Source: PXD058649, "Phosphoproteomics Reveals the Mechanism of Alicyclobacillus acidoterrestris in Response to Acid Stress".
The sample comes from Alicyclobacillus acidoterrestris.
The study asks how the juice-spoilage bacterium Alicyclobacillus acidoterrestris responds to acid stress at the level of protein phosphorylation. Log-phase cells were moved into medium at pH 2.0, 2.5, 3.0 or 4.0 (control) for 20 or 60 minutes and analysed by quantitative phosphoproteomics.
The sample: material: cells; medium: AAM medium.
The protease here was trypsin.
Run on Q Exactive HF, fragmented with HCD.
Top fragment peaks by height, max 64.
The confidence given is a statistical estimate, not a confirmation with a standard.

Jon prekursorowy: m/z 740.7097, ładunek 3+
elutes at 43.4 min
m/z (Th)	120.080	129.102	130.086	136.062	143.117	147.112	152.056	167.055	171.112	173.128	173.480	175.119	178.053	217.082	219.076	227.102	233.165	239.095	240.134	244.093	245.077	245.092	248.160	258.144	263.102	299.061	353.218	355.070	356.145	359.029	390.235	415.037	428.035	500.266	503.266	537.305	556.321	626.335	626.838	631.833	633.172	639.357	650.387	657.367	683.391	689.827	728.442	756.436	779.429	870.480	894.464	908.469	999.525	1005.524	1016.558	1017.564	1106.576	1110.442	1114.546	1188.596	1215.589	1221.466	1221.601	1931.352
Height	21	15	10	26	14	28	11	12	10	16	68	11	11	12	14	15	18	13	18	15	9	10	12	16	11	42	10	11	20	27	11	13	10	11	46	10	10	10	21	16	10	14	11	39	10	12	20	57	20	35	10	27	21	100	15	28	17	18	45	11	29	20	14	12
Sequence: GIRGATTVNEDTPEEIFAATK
Match confidence: 0.99
Not ruled out: none in contention
Mods: none | Monoisotopic mass: 2219.1070 Da | Error: +0.1 ppm | Intensity explained: 56% | Source protein: chorismate mutase (aroH, T0CR07) | Observed mass: 2219.107 Da | Residues whose order the peaks leave open: G1-I2, R3-T6
Fragment matches: 120.080 -> imm(F), 129.102 -> y1-H2O, 130.086 -> y1-NH3, 143.117 -> a2, 147.112 -> y1, 171.112 -> b2, 217.082 -> DT internal, 227.102 -> PE internal, 244.093 -> NE internal, 245.077 -> ED internal, 248.160 -> y2, 356.145 -> PEE internal, 390.235 -> y4, 500.266 -> b10^2, 503.266 -> y9^2, 537.305 -> y5, 556.321 -> b6, 639.357 -> b7-H2O, 650.387 -> y6, 657.367 -> b7, 728.442 -> a8, 756.436 -> b8, 779.429 -> y7, 870.480 -> b9, 908.469 -> y8, 999.525 -> b10, 1005.524 -> y9, 1106.576 -> y10, 1114.546 -> b11, 1215.589 -> b12, 1221.601 -> y11